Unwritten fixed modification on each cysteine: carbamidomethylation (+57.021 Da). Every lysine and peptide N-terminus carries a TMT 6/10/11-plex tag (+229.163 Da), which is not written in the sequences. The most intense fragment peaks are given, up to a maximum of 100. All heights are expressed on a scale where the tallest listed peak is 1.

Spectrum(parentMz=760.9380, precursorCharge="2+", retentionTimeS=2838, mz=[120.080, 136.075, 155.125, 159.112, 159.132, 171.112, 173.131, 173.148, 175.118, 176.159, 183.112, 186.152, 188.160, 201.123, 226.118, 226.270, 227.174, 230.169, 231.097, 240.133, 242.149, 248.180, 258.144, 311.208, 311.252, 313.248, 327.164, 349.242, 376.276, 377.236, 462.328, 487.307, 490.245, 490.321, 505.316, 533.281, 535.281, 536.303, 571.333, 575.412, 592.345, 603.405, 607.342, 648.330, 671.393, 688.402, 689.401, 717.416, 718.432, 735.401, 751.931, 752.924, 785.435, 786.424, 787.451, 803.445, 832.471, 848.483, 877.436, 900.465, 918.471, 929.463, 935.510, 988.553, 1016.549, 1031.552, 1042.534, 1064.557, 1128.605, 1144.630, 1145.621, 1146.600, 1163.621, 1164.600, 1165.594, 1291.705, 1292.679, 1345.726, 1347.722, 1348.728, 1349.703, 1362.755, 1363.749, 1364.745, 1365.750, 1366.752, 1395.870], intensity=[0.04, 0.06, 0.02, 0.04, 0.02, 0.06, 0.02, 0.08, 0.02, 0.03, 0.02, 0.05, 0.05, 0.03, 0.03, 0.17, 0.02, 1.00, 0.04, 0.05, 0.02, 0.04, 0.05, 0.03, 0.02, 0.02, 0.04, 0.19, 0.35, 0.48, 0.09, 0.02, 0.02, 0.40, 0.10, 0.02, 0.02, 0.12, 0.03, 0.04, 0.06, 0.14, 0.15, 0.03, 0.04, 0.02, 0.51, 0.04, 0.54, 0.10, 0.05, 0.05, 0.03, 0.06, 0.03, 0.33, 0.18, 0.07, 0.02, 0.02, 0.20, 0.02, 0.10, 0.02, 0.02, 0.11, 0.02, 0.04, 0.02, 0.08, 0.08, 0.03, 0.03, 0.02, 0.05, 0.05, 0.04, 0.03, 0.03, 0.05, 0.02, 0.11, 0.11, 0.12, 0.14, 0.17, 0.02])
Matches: {"FLIDNPSEK": "confident"}
PTMs: only the fixed ones
Chemical formula: C64[13C]8H115N13[15N]2O20
Calculated monoisotopic mass: 1519.8652 Da
Bonds covered: 8 of 8
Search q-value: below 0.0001
Protein match: Cleavage and polyadenylation specificity factor subunit 2 (CPSF2, Q9P2I0)
Residues: 367-375
Protein's organism: Homo sapiens
Neutral mass: 1519.861 Da
Order taken from the database: none
Peak annotations: 376.276 (y1+), 505.316 (y2+), 592.345 (y3+), 689.401 (y4+), 803.445 (y5+), 918.471 (y6+), 1031.552 (y7+), 1144.630 (y8+), 377.236 (b1+), 490.321 (b2+), 603.405 (b3+), 718.432 (b4+), 832.471 (b5+), 1016.549 (b7+), 487.307 (y2-H2O+), 671.393 (y4-H2O+), 785.435 (y5-H2O+), 786.424 (y5-NH3+), 900.465 (y6-H2O+), 349.242 (a1+), 462.328 (a2+), 575.412 (a3+), 751.931 (precursor-H2O++), 227.174 (LI internal), 120.080 (imm(F)), 230.169 (tag ion)

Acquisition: The biological source of the sample is Homo sapiens. Experimental condition: strain: SaOS-2; material: osteosarcoma cells; tmt mix: MST4 overexpression and empty vector control, three replicates each. Proteins were digested with trypsin. The instrument was Orbitrap Fusion, and the fragmentation method was HCD.